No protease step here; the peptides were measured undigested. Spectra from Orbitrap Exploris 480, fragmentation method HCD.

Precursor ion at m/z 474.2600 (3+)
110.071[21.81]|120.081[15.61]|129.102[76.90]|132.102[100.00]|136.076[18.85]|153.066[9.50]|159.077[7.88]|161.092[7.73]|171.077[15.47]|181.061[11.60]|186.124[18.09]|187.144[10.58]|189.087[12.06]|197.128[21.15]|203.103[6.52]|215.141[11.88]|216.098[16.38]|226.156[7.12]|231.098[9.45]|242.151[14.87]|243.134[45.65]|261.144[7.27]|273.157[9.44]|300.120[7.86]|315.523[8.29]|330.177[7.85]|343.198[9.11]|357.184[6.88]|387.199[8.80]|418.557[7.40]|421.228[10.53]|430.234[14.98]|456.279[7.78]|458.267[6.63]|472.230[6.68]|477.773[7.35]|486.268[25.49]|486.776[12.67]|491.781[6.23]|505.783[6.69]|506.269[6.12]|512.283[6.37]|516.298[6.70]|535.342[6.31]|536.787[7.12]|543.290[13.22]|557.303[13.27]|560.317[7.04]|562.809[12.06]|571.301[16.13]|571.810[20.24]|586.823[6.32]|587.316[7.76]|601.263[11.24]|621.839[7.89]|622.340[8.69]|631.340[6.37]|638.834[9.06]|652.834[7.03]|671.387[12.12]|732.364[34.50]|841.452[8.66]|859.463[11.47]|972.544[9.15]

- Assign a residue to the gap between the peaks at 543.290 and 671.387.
  The residue matching the gap of 128.097 is lysine (K), residue mass 128.095.

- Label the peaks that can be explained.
  132.102 y1, 161.092 internal-ST-CO, 171.077 internal-ST-H2O, 186.124 internal-GK, 187.144 internal-TI-CO, 189.087 internal-ST, 197.128 internal-TI-H2O, 203.103 internal-TE-CO, 215.141 internal-TI, 231.098 internal-TE, 243.134 y2-H2O, 261.144 y2, 273.157 b3, 330.177 b4, 387.199 b5, 421.228 b10-H2O++, 430.234 b10++, 477.773 b11-H2O++, 486.268 b6, 486.776 b11++, 543.290 b7, 571.810 b13-H2O++, 671.387 b8, 841.452 b10-H2O, 859.463 b10, 972.544 b11

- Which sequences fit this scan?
  SGKGGVGKSTISTEL (99%)

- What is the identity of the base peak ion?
  m/z 132.102 is due to y1, that is, the last residue (L), charge 1+.

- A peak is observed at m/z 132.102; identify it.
  What appears at m/z 132.102 is y1, namely the last residue (L), charge 1+.